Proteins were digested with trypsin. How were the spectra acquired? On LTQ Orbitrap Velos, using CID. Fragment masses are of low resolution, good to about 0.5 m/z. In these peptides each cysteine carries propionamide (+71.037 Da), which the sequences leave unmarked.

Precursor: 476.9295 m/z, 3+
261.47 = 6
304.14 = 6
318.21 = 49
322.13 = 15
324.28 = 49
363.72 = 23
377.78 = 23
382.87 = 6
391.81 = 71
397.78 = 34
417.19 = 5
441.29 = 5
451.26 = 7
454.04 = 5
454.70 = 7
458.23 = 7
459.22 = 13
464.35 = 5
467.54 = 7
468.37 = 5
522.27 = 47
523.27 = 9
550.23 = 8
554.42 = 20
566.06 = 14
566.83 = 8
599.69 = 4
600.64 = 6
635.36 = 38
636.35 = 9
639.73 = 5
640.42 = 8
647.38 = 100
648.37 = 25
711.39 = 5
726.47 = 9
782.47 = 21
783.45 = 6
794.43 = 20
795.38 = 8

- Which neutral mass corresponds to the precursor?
  The neutral mass is 1427.767 Da, from (m/z − 1.00728) × 3.

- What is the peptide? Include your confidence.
    RLDHIFPVEFR | 0.99

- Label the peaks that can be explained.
  304.14 -> y_2-18, 318.21 -> b_5^2+, 322.13 -> y_2, 324.28 -> y_5^2+, 391.81 -> b_6^2+, 397.78 -> y_6^2+, 451.26 -> y_3, 522.27 -> b_4, 523.27 -> b_4 isotope, 550.23 -> y_4, 554.42 -> b_9^2+, 635.36 -> b_5, 636.35 -> b_5 isotope, 647.38 -> y_5, 648.37 -> y_5 isotope, 782.47 -> b_6, 783.45 -> b_6 isotope, 794.43 -> y_6, 795.38 -> y_6 isotope

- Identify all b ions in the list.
  b4, b5, b6 and b9.